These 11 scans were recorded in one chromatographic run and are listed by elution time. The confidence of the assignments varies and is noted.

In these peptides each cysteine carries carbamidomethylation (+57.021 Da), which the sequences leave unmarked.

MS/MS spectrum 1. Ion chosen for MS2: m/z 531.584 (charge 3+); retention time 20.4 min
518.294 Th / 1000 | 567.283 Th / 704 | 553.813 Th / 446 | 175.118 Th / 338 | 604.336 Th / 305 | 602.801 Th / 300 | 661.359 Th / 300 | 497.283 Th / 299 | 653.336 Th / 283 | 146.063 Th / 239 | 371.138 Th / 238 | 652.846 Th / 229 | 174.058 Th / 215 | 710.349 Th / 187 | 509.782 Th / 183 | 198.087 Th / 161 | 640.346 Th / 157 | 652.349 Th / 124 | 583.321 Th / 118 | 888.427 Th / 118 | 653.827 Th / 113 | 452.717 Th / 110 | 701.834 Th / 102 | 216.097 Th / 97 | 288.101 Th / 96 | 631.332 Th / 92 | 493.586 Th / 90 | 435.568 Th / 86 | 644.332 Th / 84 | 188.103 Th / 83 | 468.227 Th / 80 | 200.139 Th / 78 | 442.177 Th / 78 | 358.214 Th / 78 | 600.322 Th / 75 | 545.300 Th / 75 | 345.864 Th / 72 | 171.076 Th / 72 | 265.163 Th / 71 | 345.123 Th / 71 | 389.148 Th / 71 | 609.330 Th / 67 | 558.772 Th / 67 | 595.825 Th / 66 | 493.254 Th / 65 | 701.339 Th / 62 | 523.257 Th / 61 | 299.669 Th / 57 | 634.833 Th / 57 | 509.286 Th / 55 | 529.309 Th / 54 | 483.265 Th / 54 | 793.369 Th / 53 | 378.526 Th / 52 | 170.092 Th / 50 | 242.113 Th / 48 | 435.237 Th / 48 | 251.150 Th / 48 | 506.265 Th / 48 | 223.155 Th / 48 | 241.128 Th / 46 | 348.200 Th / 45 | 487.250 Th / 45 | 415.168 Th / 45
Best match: [Acetyl]-MNTAPSRPS[Phospho]PTRR [fairly confident, 95%]; alternatively [Acetyl]-MNTAPSRPSPT[Phospho]RR [doubtful, 5%]
Same sequence; the site is what is uncertain.
Identified fragments (first sequence): [(175.118, "y1"), (265.163, "y4(2+)"), (793.369, "y6"), (567.283, "y9(2+)"), (602.801, "y10(2+)"), (710.349, "y12(2+)"), (174.058, "b1"), (288.101, "b2"), (389.148, "b3"), (348.200, "y6-H3PO4(2+)"), (518.294, "y9-H3PO4(2+)"), (558.772, "y9-NH3(2+)"), (553.813, "y10-H3PO4(2+)"), (604.336, "y11-H3PO4(2+)"), (661.359, "y12-H3PO4(2+)"), (701.339, "y12-H2O(2+)"), (701.834, "y12-NH3(2+)"), (371.138, "b3-H2O"), (442.177, "b4-H2O"), (146.063, "a1"), (188.103, "int(NT-CO)"), (198.087, "int(NT-H2O)"), (216.097, "int(NT)")]

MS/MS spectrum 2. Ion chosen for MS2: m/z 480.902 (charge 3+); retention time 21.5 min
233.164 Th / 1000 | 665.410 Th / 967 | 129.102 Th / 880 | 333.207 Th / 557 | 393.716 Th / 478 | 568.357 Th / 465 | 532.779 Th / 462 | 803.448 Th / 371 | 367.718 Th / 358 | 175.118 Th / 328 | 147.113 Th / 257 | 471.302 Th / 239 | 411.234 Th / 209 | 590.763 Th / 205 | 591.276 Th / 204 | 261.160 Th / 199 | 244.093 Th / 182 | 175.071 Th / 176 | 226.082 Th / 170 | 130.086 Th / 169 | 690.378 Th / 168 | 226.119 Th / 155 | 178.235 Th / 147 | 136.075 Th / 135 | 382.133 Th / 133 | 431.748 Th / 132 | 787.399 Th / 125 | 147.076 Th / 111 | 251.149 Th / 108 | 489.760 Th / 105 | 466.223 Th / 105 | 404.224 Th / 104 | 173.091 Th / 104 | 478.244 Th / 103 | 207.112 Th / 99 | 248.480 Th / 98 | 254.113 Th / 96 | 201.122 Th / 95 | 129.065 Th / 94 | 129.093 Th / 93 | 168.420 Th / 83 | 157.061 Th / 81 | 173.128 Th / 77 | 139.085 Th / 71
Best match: LFSSSSS[Phospho]PPPAKR [fairly confident, 95%]
Identified fragments: [(175.118, "y1"), (471.302, "y4"), (568.357, "y5"), (665.410, "y6"), (333.207, "y6(2+)"), (590.763, "y11(2+)"), (261.160, "b2"), (367.718, "y7-H3PO4(2+)"), (411.234, "y8-H3PO4(2+)"), (591.276, "b6-H2O"), (233.164, "a2"), (147.076, "int(SS-CO)"), (157.061, "int(SS-H2O)"), (175.071, "int(SS)")]

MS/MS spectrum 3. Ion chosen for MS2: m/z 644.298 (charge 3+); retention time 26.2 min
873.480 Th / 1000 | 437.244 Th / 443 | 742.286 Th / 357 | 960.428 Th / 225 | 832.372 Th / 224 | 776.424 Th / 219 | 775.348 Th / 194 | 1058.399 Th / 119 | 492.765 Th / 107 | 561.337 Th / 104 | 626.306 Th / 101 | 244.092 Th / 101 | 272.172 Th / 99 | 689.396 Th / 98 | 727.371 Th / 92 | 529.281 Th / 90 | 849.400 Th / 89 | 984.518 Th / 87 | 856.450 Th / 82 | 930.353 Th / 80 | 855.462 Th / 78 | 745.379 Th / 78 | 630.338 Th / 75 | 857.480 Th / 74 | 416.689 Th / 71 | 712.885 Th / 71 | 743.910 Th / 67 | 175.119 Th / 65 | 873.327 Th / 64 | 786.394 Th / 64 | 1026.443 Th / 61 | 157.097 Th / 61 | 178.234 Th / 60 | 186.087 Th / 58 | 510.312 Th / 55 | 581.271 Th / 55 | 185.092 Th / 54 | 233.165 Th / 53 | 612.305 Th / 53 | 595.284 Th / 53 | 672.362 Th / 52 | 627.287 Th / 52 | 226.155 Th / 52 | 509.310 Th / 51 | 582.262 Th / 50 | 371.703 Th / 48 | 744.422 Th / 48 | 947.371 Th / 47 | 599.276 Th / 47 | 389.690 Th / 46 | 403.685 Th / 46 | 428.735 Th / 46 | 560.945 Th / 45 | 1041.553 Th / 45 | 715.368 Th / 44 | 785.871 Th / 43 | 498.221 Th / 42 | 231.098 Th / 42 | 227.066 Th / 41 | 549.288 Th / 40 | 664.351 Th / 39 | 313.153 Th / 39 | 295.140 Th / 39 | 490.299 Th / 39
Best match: KS[Phospho]MSLDMGQPSQANTKK [tentative, 60%]; alternatively KSMS[Phospho]LDMGQPSQANTKK [doubtful, 35%]
Same sequence; the site is what is uncertain.
Identified fragments (first sequence): [(490.299, "y4"), (561.337, "y5"), (689.396, "y6"), (776.424, "y7"), (873.480, "y8"), (437.244, "y8(2+)"), (742.286, "b6"), (873.327, "b7"), (930.353, "b8"), (1058.399, "b9"), (855.462, "y8-H2O"), (856.450, "y8-NH3"), (428.735, "y8-NH3(2+)"), (984.518, "y9-NH3"), (492.765, "y9-NH3(2+)"), (529.281, "b5-H3PO4"), (775.348, "b7-H3PO4"), (832.372, "b8-H3PO4"), (416.689, "b8-H3PO4(2+)"), (960.428, "b9-H3PO4"), (157.097, "int(PS-CO)"), (185.092, "int(PS)"), (186.087, "int(GQ)"), (295.140, "int(QPS-H2O)"), (313.153, "int(QPS)"), (599.276, "int(PSQANT)")]

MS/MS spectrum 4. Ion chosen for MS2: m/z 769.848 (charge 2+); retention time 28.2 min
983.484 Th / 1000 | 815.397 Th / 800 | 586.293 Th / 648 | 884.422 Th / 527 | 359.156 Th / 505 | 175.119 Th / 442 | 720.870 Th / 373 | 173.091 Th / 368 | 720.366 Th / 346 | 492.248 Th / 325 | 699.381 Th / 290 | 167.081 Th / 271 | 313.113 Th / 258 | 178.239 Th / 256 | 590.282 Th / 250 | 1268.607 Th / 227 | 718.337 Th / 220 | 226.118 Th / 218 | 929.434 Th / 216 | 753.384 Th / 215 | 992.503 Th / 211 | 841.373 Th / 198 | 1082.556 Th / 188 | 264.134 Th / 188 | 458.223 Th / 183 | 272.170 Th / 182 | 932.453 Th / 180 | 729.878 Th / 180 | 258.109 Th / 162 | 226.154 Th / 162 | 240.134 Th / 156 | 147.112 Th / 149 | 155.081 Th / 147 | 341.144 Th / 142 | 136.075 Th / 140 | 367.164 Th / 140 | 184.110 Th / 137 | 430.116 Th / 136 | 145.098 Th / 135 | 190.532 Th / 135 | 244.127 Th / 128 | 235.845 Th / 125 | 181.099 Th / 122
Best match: TAADVVS[Phospho]PGANSVDR [confident, 99%]
Identified fragments: [(175.119, "y1"), (590.282, "y5"), (718.337, "y7"), (815.397, "y8"), (173.091, "b2"), (244.127, "b3"), (359.156, "b4"), (458.223, "b5"), (884.422, "y9-H3PO4"), (983.484, "y10-H3PO4"), (492.248, "y10-H3PO4(2+)"), (1082.556, "y11-H3PO4"), (1268.607, "y13-H3PO4"), (155.081, "b2-H2O"), (226.118, "b3-H2O"), (341.144, "b4-H2O"), (145.098, "a2"), (720.870, "prec-H3PO4(2+)"), (258.109, "int(AAD)")]

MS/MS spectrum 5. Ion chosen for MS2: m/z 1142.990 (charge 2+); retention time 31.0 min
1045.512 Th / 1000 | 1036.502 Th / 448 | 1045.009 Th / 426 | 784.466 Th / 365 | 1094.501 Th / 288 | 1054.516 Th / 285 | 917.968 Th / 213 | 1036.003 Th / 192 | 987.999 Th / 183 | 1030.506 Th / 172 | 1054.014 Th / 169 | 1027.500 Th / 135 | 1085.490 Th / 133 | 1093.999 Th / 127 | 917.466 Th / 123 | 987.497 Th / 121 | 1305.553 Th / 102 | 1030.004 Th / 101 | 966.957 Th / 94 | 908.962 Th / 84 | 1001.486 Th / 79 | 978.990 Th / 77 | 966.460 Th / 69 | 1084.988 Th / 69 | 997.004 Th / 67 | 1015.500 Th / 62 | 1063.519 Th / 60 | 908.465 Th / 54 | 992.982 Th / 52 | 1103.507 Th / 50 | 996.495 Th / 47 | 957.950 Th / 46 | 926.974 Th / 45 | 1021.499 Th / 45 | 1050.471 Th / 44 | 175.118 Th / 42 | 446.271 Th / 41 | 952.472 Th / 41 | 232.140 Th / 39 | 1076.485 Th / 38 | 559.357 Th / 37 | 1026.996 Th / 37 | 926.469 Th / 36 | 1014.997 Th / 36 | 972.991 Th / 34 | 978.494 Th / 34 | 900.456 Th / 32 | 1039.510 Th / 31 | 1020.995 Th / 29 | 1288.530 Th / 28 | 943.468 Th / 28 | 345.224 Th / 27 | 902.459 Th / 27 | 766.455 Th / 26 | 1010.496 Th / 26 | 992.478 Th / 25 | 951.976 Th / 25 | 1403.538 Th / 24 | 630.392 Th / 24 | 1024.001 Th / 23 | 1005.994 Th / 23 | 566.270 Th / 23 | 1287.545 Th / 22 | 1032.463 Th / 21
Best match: DAS[Phospho]PGRGSHSQSSS[Phospho]PGALTLGR [leaning, 80%]
Identified fragments: [(175.118, "y1"), (232.140, "y2"), (345.224, "y3"), (446.271, "y4"), (559.357, "y5"), (630.392, "y6"), (784.466, "y8"), (966.460, "y19(2+)"), (766.455, "y8-H2O"), (917.466, "y19-H3PO4(2+)"), (957.950, "y19-NH3(2+)"), (566.270, "b6-H3PO4"), (1403.538, "b14-H3PO4"), (1093.999, "prec-H3PO4(2+)"), (917.968, "y19-H3PO4(2+) isotope"), (966.957, "y19(2+) isotope"), (1094.501, "prec-H3PO4(2+) isotope")]

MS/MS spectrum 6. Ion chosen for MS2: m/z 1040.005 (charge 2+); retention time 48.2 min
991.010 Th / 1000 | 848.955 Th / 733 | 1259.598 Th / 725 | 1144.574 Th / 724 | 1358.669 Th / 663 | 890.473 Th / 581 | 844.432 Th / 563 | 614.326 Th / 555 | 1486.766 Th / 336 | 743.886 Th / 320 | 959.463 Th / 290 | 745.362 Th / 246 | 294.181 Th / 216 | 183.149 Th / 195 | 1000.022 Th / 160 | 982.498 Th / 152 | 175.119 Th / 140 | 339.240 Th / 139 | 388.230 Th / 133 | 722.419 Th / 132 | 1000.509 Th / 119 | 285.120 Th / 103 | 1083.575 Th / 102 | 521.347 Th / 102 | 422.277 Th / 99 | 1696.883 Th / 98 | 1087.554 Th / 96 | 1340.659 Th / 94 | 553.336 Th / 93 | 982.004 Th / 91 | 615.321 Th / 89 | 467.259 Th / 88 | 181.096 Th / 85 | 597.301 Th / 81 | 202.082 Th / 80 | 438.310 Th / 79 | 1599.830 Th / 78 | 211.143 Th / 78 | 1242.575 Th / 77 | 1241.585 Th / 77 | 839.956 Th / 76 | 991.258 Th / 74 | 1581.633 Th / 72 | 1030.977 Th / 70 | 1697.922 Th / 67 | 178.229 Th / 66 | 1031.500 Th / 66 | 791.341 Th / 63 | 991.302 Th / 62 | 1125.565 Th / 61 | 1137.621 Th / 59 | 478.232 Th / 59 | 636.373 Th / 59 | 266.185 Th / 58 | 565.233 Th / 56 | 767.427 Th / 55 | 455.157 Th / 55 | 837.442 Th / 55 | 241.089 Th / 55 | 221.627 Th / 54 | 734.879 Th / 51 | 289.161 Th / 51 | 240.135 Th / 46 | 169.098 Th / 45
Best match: SNT[Phospho]PIKVDGKDVMPEVNR [confident, 99%]
Identified fragments: [(175.119, "y1"), (289.161, "y2"), (388.230, "y3"), (614.326, "y5"), (745.362, "y6"), (844.432, "y7"), (959.463, "y8"), (1087.554, "y9"), (1144.574, "y10"), (1259.598, "y11"), (1358.669, "y12"), (1486.766, "y13"), (743.886, "y13(2+)"), (848.955, "y15(2+)"), (202.082, "b2"), (597.301, "y5-NH3"), (1241.585, "y11-H2O"), (1242.575, "y11-NH3"), (1340.659, "y12-H2O"), (734.879, "y13-H2O(2+)"), (839.956, "y15-H2O(2+)"), (890.473, "y16-H3PO4(2+)"), (285.120, "b3-H3PO4"), (722.419, "b7-H3PO4"), (837.442, "b8-H3PO4"), (991.010, "prec-H3PO4(2+)"), (183.149, "int(PI-CO)"), (211.143, "int(PI)"), (339.240, "int(PIK)"), (553.336, "int(PIKVD)")]

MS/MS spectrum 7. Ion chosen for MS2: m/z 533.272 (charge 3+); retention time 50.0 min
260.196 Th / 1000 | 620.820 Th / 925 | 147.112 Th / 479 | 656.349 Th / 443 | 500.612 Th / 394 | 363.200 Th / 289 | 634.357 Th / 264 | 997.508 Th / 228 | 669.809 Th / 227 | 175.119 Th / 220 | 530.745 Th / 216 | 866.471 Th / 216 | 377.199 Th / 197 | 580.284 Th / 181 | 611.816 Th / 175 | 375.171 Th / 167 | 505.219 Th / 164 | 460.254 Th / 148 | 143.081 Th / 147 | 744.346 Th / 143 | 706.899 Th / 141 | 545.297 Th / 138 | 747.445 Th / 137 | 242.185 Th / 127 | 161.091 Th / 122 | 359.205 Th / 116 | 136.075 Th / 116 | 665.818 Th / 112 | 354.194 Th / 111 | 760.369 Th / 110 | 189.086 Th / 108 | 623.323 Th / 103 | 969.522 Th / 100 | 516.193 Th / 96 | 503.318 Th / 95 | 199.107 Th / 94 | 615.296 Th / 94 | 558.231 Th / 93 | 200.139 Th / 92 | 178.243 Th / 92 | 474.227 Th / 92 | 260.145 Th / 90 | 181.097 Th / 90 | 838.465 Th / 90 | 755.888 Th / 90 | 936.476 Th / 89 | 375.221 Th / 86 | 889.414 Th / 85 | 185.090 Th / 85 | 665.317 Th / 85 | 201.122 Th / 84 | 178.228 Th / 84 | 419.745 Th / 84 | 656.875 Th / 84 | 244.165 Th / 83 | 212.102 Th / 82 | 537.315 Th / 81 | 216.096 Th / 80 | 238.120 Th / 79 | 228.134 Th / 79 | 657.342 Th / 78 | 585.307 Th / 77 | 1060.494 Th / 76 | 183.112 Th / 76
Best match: STERLS[Phospho]PLMKDIK [confident, 99%]
Identified fragments: [(147.112, "y1"), (260.196, "y2"), (375.221, "y3"), (503.318, "y4"), (634.357, "y5"), (747.445, "y6"), (755.888, "y12(2+)"), (189.086, "b2"), (474.227, "b4"), (669.809, "b11(2+)"), (242.185, "y2-H2O"), (706.899, "y12-H3PO4(2+)"), (377.199, "b7-H3PO4(2+)"), (866.471, "b8-H3PO4"), (997.508, "b9-H3PO4"), (620.820, "b11-H3PO4(2+)"), (161.091, "a2"), (500.612, "prec-H3PO4(3+)"), (375.171, "int(MKD)"), (585.307, "int(PLMKD)")]

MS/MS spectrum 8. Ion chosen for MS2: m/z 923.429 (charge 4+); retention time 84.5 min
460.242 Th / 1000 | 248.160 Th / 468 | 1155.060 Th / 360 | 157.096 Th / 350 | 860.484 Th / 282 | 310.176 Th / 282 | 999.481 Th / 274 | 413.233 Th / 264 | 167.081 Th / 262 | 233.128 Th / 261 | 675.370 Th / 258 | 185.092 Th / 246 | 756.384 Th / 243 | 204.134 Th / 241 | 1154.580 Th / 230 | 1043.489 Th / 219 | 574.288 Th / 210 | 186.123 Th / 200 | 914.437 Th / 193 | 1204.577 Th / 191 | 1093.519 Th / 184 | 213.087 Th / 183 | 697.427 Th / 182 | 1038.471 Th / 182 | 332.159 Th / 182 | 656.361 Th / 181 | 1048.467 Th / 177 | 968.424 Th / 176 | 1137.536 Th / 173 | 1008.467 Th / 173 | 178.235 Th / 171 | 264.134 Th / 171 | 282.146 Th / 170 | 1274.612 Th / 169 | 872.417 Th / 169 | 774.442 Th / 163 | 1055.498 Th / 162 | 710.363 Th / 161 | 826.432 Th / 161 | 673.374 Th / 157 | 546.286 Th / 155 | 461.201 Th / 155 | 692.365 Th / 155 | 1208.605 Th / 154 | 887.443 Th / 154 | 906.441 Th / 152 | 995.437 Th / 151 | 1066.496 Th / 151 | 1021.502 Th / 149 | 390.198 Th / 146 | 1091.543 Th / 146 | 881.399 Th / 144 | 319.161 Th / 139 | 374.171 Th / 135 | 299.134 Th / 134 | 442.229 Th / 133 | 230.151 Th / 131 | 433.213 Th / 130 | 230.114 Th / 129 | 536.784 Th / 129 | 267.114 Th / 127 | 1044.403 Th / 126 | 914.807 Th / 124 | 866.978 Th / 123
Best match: SPFEIIS[Phospho]PPAS[Phospho]PPEMTGQRVPSAPGQESPVPDTK [tentative, 60%]; alternatively SPFEIIS[Phospho]PPASPPEMT[Phospho]GQRVPSAPGQESPVPDTK [doubtful, 10%]; alternatively SPFEIIS[Phospho]PPASPPEMTGQRVPS[Phospho]APGQESPVPDTK [doubtful, 5%]
Same sequence; the site is what is uncertain.
Identified fragments (first sequence): [(248.160, "y2"), (460.242, "y4"), (656.361, "y6"), (1154.580, "y11"), (185.092, "b2"), (332.159, "b3"), (461.201, "b4"), (574.288, "b5"), (1048.467, "b9"), (230.151, "y2-H2O"), (442.229, "y4-H2O"), (1137.536, "y11-NH3"), (167.081, "b2-H2O"), (756.384, "b7-H3PO4"), (157.096, "a2"), (374.171, "int(PFE)")]

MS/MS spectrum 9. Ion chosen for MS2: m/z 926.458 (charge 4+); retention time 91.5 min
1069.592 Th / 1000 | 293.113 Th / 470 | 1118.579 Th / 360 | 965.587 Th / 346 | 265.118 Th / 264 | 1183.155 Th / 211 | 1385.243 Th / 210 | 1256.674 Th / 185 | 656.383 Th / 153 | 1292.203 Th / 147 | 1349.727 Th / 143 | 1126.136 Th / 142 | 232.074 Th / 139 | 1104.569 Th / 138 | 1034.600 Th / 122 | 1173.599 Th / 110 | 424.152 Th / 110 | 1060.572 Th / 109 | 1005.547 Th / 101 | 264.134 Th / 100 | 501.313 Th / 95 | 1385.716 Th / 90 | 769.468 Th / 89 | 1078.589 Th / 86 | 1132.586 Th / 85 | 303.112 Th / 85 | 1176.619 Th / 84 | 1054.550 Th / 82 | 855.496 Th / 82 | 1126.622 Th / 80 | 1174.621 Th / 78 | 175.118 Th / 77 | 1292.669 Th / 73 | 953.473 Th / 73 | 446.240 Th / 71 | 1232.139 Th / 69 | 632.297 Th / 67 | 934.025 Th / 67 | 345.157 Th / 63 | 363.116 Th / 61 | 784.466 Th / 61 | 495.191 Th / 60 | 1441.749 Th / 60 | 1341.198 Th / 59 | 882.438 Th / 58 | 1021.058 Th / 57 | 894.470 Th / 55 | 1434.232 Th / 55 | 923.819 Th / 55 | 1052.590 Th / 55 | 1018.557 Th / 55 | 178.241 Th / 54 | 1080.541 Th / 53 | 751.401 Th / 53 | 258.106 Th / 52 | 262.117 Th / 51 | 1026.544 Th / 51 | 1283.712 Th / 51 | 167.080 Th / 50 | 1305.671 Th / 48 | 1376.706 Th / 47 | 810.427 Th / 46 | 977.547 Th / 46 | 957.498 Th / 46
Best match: VTSPPTVQSTISSS[Phospho]PIHQLSSTIGTYATLS[Phospho]PTKR [doubtful, 15%]; alternatively VTS[Phospho]PPTVQSTISSSPIHQLSSTIGTYATLS[Phospho]PTKR [doubtful, 5%]; alternatively VTSPPTVQSTISSSPIHQLS[Phospho]STIGTYATLS[Phospho]PTKR [doubtful, 5%]
Same sequence; the site is what is uncertain.
Identified fragments (first sequence): [(175.118, "y1"), (501.313, "y4"), (882.438, "y7"), (953.473, "y8"), (810.427, "b8"), (784.466, "y7-H3PO4"), (855.496, "y8-H3PO4"), (1018.557, "y9-H3PO4"), (1176.619, "y11-H3PO4")]

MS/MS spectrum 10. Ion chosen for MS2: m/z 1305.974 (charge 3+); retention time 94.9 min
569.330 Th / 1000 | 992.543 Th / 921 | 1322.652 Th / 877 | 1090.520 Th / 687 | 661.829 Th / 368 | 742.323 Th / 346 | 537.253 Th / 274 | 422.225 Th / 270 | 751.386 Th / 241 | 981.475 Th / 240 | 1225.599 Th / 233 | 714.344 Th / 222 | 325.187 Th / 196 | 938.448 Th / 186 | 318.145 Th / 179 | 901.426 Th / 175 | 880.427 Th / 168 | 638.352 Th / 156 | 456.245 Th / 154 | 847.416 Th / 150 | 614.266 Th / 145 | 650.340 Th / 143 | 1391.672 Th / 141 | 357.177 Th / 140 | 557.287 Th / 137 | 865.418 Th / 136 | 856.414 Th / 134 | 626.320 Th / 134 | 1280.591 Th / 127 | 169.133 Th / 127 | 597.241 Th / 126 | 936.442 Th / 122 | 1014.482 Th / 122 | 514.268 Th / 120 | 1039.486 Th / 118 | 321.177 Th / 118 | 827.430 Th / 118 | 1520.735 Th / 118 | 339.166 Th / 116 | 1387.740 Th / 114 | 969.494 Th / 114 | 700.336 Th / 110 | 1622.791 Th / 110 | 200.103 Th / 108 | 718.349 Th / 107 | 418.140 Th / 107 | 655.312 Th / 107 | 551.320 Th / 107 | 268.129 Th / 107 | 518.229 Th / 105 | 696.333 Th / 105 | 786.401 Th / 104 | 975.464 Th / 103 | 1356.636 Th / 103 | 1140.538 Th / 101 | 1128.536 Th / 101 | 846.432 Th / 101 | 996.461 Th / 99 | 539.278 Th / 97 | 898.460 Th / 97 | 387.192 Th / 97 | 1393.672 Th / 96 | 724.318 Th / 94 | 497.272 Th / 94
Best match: QCEPVQPVTTWEIASLPSTAVTSETLPGSLS[Phospho]PPVEK [fairly confident, 85%]
Identified fragments: [(569.330, "y5"), (936.442, "y8"), (1090.520, "y10"), (1520.735, "y14"), (418.140, "b3"), (614.266, "b5"), (742.323, "b6"), (938.448, "b8"), (1039.486, "b9"), (1140.538, "b10"), (551.320, "y5-H2O"), (638.352, "y6-H3PO4"), (975.464, "y9-H2O"), (992.543, "y10-H3PO4"), (537.253, "y10-NH3(2+)"), (981.475, "y19-H2O(2+)"), (597.241, "b5-NH3"), (724.318, "b6-H2O"), (325.187, "int(PVQ)"), (357.177, "int(PSTA)"), (456.245, "int(PSTAV)"), (518.229, "int(TTWE)"), (714.344, "int(PVTTWE)")]

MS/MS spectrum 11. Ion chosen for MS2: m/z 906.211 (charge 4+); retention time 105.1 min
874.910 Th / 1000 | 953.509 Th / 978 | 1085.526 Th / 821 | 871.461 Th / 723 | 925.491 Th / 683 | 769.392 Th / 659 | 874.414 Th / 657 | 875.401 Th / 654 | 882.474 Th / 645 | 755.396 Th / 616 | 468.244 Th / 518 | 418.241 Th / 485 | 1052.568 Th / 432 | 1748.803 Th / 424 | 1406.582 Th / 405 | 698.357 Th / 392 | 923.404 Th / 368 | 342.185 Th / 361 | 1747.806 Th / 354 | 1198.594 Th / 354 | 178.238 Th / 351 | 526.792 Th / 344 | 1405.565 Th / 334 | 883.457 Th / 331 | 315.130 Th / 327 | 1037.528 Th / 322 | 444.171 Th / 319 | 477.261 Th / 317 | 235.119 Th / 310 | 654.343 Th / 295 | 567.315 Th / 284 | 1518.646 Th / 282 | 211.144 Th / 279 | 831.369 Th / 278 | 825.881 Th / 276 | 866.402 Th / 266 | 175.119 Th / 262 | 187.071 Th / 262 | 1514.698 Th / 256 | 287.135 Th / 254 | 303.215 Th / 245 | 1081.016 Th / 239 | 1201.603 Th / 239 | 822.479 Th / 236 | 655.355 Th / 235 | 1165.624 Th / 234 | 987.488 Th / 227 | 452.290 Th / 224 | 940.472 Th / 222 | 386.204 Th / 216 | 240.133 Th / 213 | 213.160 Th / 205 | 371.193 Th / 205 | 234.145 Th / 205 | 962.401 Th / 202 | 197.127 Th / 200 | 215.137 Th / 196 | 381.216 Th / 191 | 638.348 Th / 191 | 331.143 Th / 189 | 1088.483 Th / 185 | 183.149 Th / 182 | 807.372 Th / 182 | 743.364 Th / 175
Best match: MPIIQDALAVLTNAVIIPHSGWENS[Phospho]PLQDDRK [leaning, 80%]; alternatively MPIIQDALAVLTNAVIIPHS[Phospho]GWENSPLQDDRK [doubtful, 10%]
Same sequence; the site is what is uncertain.
Identified fragments (first sequence): [(303.215, "y2"), (418.241, "y3"), (871.461, "y7"), (923.404, "y15(2+)"), (342.185, "b3"), (698.357, "b6"), (769.392, "b7"), (882.474, "b8"), (953.509, "b9"), (1052.568, "b10"), (940.472, "y8-H3PO4"), (825.881, "y14-H3PO4(2+)"), (1747.806, "y15-H3PO4"), (874.414, "y15-H3PO4(2+)"), (987.488, "y17-H3PO4(2+)"), (287.135, "int(TNA)"), (331.143, "int(SGW)"), (371.193, "int(DALA)"), (386.204, "int(TNAV)"), (452.290, "int(PIIQ)"), (638.348, "int(PIIQDA)"), (874.910, "y15-H3PO4(2+) isotope"), (1748.803, "y15-H3PO4 isotope")]
Likely interfering peptide: ADQELMTYSHDNIICGITSVSFSK [z=3] - b2 187.071, y2 234.145, b3 315.130, y3 381.216, b4 444.171, y4 468.244, y5 567.315, y6 654.343, y7 755.396, y10 1085.526, b12 1405.565, b13 1518.646

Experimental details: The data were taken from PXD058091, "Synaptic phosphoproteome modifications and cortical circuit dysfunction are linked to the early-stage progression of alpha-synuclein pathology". The sample is from Mus musculus. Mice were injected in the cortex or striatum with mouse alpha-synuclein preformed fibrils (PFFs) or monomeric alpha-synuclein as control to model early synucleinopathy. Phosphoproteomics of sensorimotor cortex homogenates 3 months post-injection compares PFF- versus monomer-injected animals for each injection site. Digestion was done with trypsin. Mass spectrometer: Orbitrap Fusion Lumos. Fragmentation method: HCD.